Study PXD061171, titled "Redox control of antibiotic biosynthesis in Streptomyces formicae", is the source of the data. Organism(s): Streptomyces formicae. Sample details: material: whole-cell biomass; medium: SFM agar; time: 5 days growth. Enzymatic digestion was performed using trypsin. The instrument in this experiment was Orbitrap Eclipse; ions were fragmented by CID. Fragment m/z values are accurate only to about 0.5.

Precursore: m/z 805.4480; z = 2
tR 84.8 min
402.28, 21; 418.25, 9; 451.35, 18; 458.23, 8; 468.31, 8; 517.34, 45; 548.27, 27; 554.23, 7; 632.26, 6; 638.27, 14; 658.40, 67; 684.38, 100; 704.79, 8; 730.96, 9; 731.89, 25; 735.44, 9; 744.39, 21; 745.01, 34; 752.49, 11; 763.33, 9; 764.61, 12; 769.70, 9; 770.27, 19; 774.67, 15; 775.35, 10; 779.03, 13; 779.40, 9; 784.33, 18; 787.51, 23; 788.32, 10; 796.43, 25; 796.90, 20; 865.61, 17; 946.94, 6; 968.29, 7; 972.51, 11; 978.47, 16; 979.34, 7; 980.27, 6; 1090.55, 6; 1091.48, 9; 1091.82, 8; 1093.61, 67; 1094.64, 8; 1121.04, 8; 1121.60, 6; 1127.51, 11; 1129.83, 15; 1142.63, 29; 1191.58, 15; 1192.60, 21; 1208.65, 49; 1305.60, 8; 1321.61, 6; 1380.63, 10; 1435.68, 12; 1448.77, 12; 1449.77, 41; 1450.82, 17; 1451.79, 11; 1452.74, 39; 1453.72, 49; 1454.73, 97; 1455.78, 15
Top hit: [TMTpro]-YGLNLIDDINR
Posterior probability: 99%
PTMs: a TMTpro tag on the N-terminus; Monoisotopic mass: 1608.8796 Da; Explained intensity: 29%; Observed mass: 1608.881 Da; Order taken from the database: G2-L3
Peak assignments: 402.28 y3 | 468.31 b1 | 517.34 y4 | 632.26 y5 | 638.27 b3 | 735.44 b4-NH3 | 752.49 b4 | 796.43 precursor-H2O(2+) | 865.61 b5 | 972.51 y8 | 978.47 b6 | 979.34 b6 isotope | 1093.61 b7 | 1094.64 b7 isotope | 1142.63 y10 | 1191.58 b8-NH3 | 1208.65 b8 | 1321.61 b9 | 1435.68 b10